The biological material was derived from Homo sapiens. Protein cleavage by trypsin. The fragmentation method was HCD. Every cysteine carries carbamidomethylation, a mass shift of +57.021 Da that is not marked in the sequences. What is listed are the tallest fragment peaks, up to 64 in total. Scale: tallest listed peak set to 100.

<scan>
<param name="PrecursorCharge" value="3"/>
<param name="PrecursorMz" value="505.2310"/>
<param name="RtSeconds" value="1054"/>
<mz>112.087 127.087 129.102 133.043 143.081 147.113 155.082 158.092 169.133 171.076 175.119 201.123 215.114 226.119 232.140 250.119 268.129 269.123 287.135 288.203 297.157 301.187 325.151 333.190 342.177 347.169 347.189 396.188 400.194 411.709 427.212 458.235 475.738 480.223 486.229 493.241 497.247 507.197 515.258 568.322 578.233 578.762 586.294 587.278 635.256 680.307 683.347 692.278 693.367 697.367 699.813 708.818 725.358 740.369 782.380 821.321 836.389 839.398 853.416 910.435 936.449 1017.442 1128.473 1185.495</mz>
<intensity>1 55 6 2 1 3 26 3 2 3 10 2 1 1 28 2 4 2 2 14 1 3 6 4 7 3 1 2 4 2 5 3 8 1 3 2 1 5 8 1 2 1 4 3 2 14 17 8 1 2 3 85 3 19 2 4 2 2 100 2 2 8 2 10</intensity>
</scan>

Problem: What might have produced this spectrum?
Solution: PGGERPVEGGACN(deam)GR, probability 99%

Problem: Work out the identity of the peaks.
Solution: 112.09 = Imm-R-NH3 | 127.09 = a2 | 133.04 = Imm-C(cam) | 155.08 = b2 | 158.09 = y1-NH3 | 175.12 = y1 | 215.11 = y2-NH3 | 232.14 = y2 | 347.17 = y3 | 347.19 = b7++ | 400.19 = int(GGER) | 411.71 = b8++ | 480.22 = b5-NH3 | 497.25 = b5 | 507.20 = y4 | 578.23 = y5 | 578.76 = y11-NH3++ | 587.28 = y11++ | 635.26 = y6 | 680.31 = y13++ | 692.28 = y7 | 693.37 = b7 | 699.81 = y14-H2O++ | 708.82 = y14++ | 821.32 = y8 | 936.45 = b10 | 1017.44 = y10

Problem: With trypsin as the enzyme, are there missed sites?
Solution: There are none.

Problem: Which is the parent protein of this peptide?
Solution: Xaa-Arg dipeptidase (PM20D2, Q8IYS1), residues 3 to 17.

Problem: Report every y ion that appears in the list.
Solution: y1, y2, y3, y4, y5, y6, y7, y8, y10, y11, y13 and y14.

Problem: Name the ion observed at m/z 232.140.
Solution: What appears at m/z 232.140 is y2, namely the last 2 residues (GR), charge 1+.